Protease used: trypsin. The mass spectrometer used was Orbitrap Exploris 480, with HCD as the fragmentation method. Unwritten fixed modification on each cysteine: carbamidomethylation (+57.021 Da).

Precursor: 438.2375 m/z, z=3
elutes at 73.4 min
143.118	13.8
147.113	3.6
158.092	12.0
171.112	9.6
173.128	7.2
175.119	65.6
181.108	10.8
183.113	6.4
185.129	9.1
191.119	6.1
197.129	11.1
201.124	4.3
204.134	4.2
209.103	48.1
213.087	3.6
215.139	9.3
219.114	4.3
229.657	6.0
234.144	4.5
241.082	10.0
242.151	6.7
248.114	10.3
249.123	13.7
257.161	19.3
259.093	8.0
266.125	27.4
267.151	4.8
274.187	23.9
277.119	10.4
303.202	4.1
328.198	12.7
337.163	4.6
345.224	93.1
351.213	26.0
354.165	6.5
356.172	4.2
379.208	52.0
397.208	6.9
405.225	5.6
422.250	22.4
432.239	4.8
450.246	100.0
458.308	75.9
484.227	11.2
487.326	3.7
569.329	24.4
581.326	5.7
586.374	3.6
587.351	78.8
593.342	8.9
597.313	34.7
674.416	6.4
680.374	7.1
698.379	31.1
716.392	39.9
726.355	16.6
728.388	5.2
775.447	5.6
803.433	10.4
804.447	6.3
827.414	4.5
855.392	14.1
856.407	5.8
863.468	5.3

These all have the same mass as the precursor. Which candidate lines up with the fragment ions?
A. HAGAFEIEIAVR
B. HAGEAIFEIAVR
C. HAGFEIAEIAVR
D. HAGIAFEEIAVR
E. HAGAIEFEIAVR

It's D: HAGIAFEEIAVR. b and y ion matches: 12 for A, 10 for B, 10 for C, 16 for D and 14 for E.

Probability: 99%
Fragment ions:
ion	m/z
internal GI-CO	143.12
y1-NH3+	158.09
internal GI	171.11
y1+	175.12
a2+	181.11
internal IA	185.13
internal AF-CO	191.12
b2+	209.10
internal AF	219.11
y4++	229.66
internal EE-H2O	241.08
internal AGI	242.15
b3-H2O+	248.11
internal FE-CO	249.12
y2-NH3+	257.16
internal EE	259.09
b3+	266.13
y2+	274.19
internal FE	277.12
y3-NH3+	328.20
y3+	345.22
a4+	351.21
b4+	379.21
a5+	422.25
y7++	432.24
b5+	450.25
y4+	458.31
y5+	587.35
b6+	597.31
y6-H2O+	698.38
y6+	716.39
b7+	726.36
b8+	855.39
y7+	863.47